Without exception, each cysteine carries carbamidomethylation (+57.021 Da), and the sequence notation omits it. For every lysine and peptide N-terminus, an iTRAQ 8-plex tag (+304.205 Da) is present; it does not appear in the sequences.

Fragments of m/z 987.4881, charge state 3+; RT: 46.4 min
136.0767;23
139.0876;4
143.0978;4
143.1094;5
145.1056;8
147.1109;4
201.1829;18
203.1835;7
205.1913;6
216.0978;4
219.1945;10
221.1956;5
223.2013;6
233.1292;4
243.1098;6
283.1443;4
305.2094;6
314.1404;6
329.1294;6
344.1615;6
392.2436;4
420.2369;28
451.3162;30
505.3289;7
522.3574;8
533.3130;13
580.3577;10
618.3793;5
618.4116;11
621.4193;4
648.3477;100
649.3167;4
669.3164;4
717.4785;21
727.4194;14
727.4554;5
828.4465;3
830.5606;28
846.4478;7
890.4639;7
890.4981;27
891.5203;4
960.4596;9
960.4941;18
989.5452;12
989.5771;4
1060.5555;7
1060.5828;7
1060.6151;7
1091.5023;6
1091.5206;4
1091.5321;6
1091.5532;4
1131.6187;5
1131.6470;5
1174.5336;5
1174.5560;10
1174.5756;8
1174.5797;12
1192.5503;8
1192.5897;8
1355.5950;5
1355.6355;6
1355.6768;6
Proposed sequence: DLDPTNMTYMTNQAAVYFEK
How sure: 0.99
Not ruled out: nothing close
Modified residues: only the fixed ones
Calculated mass: 2959.4557 Da
Precursor mass error: -4.5 ppm
Intensity explained: 54%
Bond coverage: 15 of 19
Fragment ions: 451.3162 (y1+); 580.3577 (y2+); 727.4194 (y3+); 890.4981 (y4+); 989.5452 (y5+); 1060.5828 (y6+); 1131.6470 (y7+); 420.2369 (b1+); 533.3130 (b2+); 648.3477 (b3+); 846.4478 (b5+); 960.4941 (b6+); 1091.5321 (b7+); 1192.5897 (b8+); 1355.6355 (b9+); 828.4465 (b5-H2O+); 1174.5756 (b8-H2O+); 392.2436 (a1+); 505.3289 (a2+); 216.0978 (internal TN); 243.1098 (internal NQ); 136.0767 (imm Y); 305.2094 (tag ion)

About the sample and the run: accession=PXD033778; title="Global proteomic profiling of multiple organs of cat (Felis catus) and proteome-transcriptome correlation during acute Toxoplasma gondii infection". Sample origin: Felis catus. Recorded for this sample: time: 7 days post-infection. Enzyme used for proteolysis: trypsin. MS instrument: TripleTOF 5600.